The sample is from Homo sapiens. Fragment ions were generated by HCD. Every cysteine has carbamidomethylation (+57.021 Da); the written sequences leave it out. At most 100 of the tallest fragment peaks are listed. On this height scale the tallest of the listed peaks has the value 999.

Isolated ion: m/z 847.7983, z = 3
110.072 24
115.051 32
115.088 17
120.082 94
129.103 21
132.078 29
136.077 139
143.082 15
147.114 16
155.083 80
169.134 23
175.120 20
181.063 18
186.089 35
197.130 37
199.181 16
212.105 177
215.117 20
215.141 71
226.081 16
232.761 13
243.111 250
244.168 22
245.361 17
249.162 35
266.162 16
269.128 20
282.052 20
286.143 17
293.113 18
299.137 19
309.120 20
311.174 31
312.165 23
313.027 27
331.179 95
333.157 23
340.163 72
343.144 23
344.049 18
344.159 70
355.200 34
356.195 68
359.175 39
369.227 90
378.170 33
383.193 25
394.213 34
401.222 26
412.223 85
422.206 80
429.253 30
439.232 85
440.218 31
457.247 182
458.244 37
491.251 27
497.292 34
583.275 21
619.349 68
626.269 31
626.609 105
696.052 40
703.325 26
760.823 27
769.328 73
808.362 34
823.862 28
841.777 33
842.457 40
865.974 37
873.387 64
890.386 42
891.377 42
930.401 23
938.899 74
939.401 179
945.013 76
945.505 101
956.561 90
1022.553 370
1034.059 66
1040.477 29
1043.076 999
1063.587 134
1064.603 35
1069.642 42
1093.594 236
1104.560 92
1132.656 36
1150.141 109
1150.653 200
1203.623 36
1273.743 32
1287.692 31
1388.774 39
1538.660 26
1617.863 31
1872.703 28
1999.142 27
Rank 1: GGQLTPVSALAASTHKPWLEQPPR
Conf.: 99%
Lower-ranked matches: none
PTMs: none | Formula: C114H181N33O33 | Calculated monoisotopic mass: 2540.3500 Da | Precursor error: +9.1 ppm | Intensity explained: 51% | Cleavages seen: 14 of 23 | Protein match: Tectonin beta-propeller repeat-containing protein 2 (TECPR2, O15040) | Protein's organism: Homo sapiens
Peak identities:
1043.076,y19++
1022.553,y8
243.111,b3
1093.594,y20++
1150.653,y9
457.247,b5
1150.141,y21++
369.227,y3
439.232,b5-H2O
945.013,y17++
215.141,internal LT
356.195,b4
1034.059,y19-H2O++
1388.774,y11
865.974,y15++
197.130,internal PV
186.089,internal GQ
355.200,internal PVSA
497.292,y4
115.051,b2
1287.692,y10
1617.863,y14
440.218,b5-NH3
429.253,a5
110.072,imm(H)
169.134,internal PV-CO
215.117,a3
175.120,y1
115.088,internal AA-CO
266.162,internal HK
226.081,b3-NH3
143.082,internal AA